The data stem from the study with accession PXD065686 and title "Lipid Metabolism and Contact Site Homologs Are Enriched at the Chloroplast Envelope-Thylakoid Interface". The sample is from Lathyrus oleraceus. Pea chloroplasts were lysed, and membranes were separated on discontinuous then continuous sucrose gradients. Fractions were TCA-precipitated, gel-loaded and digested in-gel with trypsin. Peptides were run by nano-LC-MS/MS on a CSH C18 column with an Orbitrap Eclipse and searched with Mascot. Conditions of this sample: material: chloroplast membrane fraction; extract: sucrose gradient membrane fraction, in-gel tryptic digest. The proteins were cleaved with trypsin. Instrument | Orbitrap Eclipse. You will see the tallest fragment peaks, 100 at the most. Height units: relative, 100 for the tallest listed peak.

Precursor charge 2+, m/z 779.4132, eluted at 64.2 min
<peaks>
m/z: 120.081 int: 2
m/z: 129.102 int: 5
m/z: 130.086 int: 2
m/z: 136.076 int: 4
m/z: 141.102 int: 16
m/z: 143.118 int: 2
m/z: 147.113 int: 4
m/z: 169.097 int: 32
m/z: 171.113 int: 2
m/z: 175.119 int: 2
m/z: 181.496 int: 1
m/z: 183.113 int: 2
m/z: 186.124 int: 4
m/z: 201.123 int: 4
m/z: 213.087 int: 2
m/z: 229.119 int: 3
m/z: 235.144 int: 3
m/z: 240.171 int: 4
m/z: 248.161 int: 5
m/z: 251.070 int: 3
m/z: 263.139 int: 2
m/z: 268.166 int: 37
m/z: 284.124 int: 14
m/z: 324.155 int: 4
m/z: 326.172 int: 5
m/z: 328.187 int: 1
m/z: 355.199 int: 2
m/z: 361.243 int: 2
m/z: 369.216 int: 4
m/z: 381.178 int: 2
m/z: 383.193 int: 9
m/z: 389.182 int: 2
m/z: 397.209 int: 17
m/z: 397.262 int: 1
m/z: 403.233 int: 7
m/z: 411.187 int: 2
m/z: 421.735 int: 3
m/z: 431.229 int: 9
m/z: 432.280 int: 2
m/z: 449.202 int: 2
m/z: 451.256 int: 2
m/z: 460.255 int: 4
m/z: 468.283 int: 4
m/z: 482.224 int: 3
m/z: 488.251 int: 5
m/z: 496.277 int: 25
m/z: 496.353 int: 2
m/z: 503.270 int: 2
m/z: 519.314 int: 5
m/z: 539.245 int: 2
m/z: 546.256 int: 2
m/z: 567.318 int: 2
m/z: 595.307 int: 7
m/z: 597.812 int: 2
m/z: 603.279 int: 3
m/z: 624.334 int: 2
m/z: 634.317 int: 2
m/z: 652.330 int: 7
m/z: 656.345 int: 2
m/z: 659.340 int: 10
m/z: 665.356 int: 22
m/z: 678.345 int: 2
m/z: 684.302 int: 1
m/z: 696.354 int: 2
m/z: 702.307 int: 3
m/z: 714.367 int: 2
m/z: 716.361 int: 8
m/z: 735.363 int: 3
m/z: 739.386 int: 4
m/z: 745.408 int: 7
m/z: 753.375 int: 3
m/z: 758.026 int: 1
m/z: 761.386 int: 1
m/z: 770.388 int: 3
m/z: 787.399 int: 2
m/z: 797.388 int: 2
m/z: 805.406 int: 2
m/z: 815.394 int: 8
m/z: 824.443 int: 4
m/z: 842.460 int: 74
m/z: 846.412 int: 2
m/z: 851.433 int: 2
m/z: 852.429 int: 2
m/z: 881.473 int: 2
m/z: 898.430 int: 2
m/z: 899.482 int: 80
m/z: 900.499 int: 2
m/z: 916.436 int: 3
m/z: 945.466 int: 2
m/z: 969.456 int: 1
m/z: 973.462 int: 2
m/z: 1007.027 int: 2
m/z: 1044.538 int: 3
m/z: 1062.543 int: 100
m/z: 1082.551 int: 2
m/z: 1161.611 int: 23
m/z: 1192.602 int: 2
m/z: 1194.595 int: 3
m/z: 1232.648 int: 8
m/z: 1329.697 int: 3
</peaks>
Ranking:
- LDPAVYGPPESAITK, near certain
Modified residues: none
Explained intensity: 82%
Backbone bonds with an ion: 12 of 14
Source protein: Lipoxygenase (KIW84_071989, A0A9D4VJQ2)
Protein positions: 463-477
Residues whose order the peaks leave open: L1-D2, P9-E10
Annotated peaks: 129.102 (y1-H2O) | 130.086 (y1-NH3) | 136.076 (imm Y) | 141.102 (PA-CO internal) | 143.118 (AV-CO internal) | 147.113 (y1) | 169.097 (PA internal) | 171.113 (AV internal) | 201.123 (a2) | 213.087 (DP internal) | 229.119 (b2) | 235.144 (VY-CO internal) | 248.161 (y2) | 263.139 (VY internal) | 268.166 (PAV internal) | 284.124 (DPA internal) | 324.155 (PPE internal) | 326.172 (b3) | 361.243 (y3) | 369.216 (a4) | 381.178 (GPPE internal) | 383.193 (DPAV internal) | 397.209 (b4) | 411.187 (PPES internal) | 421.735 (y8++) | 431.229 (PAVY internal) | 432.280 (y4) | 468.283 (a5) | 482.224 (PPESA internal) | 488.251 (PAVYG internal) | 496.277 (b5) | 519.314 (y5) | 595.307 (PPESAI internal) | 656.345 (y13-H2O++) | 659.340 (b6) | 665.356 (y13++) | 716.361 (b7) | 745.408 (y7) | 824.443 (y8-H2O) | 842.460 (y8) | 881.473 (y9-H2O) | 899.482 (y9) | 1044.538 (y10-H2O) | 1062.543 (y10) | 1161.611 (y11) | 1232.648 (y12) | 1329.697 (y13)